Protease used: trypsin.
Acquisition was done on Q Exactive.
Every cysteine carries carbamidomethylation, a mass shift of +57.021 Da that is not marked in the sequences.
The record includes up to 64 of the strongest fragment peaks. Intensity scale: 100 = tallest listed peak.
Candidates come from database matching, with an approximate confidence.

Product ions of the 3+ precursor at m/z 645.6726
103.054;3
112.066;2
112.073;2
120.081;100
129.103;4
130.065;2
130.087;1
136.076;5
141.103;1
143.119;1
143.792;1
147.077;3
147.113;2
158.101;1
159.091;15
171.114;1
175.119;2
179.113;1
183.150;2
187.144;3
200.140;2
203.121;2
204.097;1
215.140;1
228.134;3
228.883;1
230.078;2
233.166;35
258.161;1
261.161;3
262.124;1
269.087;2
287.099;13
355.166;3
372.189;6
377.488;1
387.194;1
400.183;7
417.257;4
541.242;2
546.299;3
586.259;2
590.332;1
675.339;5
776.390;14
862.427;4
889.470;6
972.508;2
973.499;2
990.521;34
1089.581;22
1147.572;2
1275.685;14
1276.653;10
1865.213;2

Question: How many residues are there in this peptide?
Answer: 16 amino acid residues.

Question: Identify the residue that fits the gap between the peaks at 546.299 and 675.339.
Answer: They sit 129.040 apart, and that matches glutamate (E) (residue mass 129.043).

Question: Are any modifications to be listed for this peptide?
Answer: No, there is none to report.

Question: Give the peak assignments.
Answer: 147.11 [y1 +K]; 417.26 [y3 +NR]; 546.30 [y4 +E]; 675.34 [y5 +E]; 776.39 [y6 +T]; 889.47 [y7 +L]; 990.52 [y8 +T]; 1089.58 [y9 +V]; 1275.69 [y10 +W]; 261.16 [b2 +FL]; 129.10 [y1-H2O]; 130.09 [y1-NH3]; 972.51 [y8-H2O]; 973.50 [y8-NH3]; 233.17 [a2]; 143.12 [int(LG-CO)]; 171.11 [int(LG)]; 187.14 [int(TL-CO)]; 200.14 [int(NI-CO)]; 215.14 [int(TL)]; 228.13 [int(NI)]; 230.08 [int(DN)]; 287.10 [int(GDN)]; 400.18 [int(LGDN)]; 120.08 [imm(F)]; 159.09 [imm(W)]

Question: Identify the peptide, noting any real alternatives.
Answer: FLGDNIWVTLTEENRK
Probability: 99%